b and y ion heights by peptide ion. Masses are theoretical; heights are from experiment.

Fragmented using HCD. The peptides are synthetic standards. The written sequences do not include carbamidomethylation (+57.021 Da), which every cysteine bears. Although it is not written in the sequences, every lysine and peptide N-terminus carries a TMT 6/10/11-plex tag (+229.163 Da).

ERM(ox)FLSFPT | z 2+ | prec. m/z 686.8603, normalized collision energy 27
  217.118  100 y2
  359.213  3 b1
  364.187  11 y3
  405.212  2 b4^2
  461.755  6 b5^2
  505.271  17 b6^2
  515.314  2 b2
  564.303  2 y5
  578.805  63 b7^2
  627.331  17 b8^2
  922.502  3 b5
  1009.534  6 b6
  1014.508  1 y8
  1156.602  25 b7

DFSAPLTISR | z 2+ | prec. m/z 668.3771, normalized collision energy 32
  175.119  51 y1
  262.151  10 y2
  345.197  62 b1
  375.235  6 y3
  476.283  7 y4
  492.266  20 b2
  579.298  31 b3
  650.335  100 b4
  686.420  38 y6
  747.387  7 b5
  757.457  17 y7
  844.489  32 y8
  860.472  33 b6
  961.519  39 b7
  991.557  77 y9
  1074.603  11 b8
  1161.635  19 b9

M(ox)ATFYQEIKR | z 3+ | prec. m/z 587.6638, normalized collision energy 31
  175.119  80 y1
  266.692  7 y2^2
  323.234  81 y3^2
  377.206  16 b1
  387.755  7 y4^2
  448.243  5 b2
  451.785  8 y5^2
  532.377  2 y2
  533.316  13 y6^2
  549.290  12 b3
  606.851  51 y7^2
  645.461  4 y3
  657.374  25 y8^2
  692.893  100 y9^2
  696.359  39 b4
  774.503  4 y4
  793.936  29 b9^2
  859.422  15 b5
  902.562  4 y5
  987.481  4 b6
  1065.625  3 y6
  1116.523  11 b7
  1212.694  2 y7
  1313.741  2 y8
  1384.779  4 y9